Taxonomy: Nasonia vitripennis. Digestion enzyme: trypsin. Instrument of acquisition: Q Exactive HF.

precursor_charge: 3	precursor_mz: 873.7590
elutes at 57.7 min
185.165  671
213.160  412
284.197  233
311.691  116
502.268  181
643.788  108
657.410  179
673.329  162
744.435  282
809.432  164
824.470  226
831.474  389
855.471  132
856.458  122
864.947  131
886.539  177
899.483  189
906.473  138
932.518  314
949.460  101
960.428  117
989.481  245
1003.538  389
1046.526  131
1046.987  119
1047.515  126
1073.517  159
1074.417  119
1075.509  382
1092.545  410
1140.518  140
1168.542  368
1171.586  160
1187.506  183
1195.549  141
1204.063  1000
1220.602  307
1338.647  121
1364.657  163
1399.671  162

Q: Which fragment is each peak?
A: y6 at 657.41 | y7 at 744.44 | y8 at 831.47 | y9 at 932.52 | y10 at 1092.55 | y11 at 1220.60 | y17²⁺ at 989.48 | y18²⁺ at 1046.99 | y19²⁺ at 1075.51 | y21²⁺ at 1168.54 | y22²⁺ at 1204.06 | b2 at 213.16 | b3 at 284.20 | b11 at 1187.51 | b12²⁺ at 643.79 | b13 at 1399.67 | y22-NH3²⁺ at 1195.55 | a2 at 185.17

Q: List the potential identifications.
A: LVAGEGDNC[+57.0215]RDVIQC[+57.0215]TSSGLQAIR
Est. probability: 0.99
Close rivals: none close

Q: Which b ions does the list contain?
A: b2, b3, b11, b12 and b13.

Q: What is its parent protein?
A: Chitin-binding type-2 domain-containing protein (100120933, A0A7M7QHH9), residues 58 to 81.

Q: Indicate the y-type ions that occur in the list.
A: y6, y7, y8, y9, y10, y11, y17, y18, y19, y21 and y22.